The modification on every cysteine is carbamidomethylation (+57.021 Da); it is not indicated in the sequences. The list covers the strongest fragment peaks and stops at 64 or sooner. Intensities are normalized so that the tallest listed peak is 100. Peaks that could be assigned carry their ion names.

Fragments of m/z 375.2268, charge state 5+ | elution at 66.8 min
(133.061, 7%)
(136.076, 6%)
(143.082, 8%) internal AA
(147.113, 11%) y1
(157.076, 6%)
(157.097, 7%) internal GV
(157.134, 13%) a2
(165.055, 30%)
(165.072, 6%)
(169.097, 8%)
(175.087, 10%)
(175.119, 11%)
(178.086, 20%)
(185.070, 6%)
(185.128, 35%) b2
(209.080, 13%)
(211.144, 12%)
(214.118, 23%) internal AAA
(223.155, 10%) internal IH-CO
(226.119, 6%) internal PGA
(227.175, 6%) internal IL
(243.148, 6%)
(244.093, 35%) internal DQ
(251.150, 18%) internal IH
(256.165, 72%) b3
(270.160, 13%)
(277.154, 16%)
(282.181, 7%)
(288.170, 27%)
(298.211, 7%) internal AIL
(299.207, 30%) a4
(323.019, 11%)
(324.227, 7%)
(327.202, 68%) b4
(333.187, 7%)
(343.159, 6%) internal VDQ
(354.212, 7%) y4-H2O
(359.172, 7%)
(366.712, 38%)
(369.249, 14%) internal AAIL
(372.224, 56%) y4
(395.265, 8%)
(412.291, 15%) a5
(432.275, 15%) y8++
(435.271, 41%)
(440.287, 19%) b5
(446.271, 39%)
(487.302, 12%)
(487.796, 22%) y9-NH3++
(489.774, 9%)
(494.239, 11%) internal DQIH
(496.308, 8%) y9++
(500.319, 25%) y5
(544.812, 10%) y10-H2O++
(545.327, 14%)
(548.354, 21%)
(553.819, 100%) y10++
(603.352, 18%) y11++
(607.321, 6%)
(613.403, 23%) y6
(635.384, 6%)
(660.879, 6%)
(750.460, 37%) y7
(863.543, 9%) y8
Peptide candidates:
1. LAAAILGGVDQIHIKPGAK [near certain]
Modified residues: none
Elemental formula: C85H146N24O23
Monoisotopic mass: 1871.0993 Da
Mass error: -0.9 ppm
Cleavages seen: 13 of 18
Species: Homo sapiens
Observed mass: 1871.098 Da

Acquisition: The sample comes from Homo sapiens. The sample: method: label-free. Protein digestion was performed with trypsin. Fragmentation type: HCD.